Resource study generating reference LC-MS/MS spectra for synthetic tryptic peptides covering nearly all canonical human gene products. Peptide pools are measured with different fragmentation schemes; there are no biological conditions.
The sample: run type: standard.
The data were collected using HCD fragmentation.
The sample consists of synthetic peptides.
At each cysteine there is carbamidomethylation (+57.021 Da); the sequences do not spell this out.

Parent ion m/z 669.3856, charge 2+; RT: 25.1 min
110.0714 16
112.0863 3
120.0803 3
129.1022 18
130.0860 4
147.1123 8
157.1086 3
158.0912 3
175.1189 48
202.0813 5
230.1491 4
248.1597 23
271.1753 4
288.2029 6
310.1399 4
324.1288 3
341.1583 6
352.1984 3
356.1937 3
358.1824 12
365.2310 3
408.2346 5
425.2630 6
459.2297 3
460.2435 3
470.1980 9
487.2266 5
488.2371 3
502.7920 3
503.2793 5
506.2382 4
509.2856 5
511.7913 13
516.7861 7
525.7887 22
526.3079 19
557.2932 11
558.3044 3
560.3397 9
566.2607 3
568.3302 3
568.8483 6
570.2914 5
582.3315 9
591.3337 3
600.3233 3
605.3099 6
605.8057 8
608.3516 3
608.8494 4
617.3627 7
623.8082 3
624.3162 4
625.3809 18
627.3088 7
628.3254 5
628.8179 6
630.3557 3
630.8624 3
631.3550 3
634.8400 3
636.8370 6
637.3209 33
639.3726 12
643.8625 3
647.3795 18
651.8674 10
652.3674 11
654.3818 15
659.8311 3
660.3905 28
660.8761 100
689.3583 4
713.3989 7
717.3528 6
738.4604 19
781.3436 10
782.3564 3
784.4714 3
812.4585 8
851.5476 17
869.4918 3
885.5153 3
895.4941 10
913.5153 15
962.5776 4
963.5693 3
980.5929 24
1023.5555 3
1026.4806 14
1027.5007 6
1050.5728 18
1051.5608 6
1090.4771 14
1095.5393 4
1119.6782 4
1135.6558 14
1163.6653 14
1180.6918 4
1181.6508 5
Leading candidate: SNRELLVTHIR
Est. probability: 99%
Could also be: none found
Modified residues: none | Precursor mass error: -0.7 ppm | Intensity explained: 58% | Cleavages seen: 9 of 10 | Measured neutral mass: 1336.757 Da | Residues whose order the peaks leave open: S1-N2
Assignments: 660.8761 = p-NH3++; 175.1189 = y1; 660.3905 = p-H2O++; 980.5929 = y8; 525.7887 = b9++; 738.4604 = y6; 526.3079 = y4; 625.3809 = y5; 1050.5728 = b9; 851.5476 = y7; 110.0714 = imm(H); 913.5153 = b8; 1135.6558 = a10; 1163.6653 = b10; 358.1824 = b3; 895.4941 = b8-H2O; 560.3397 = y9-NH3++; 470.1980 = b4-NH3; 582.3315 = b10++; 812.4585 = b7; 516.7861 = b9-H2O++; 617.3627 = y10-NH3++; 713.3989 = b6; 568.8483 = y9++; 341.1583 = b3-NH3; 288.2029 = y2; 425.2630 = y3; 408.2346 = y3-NH3; 202.0813 = b2; 509.2856 = y4-NH3; 487.2266 = b4; 271.1753 = y2-NH3; 1119.6782 = y9-NH3; 962.5776 = y8-H2O; 459.2297 = a4; 112.0863 = imm(R-NH3); 608.3516 = y5-NH3; 784.4714 = a7; 157.1086 = y1-H2O; 158.0912 = y1-NH3; 885.5153 = a8; 963.5693 = y8-NH3; 352.1984 = internal-THI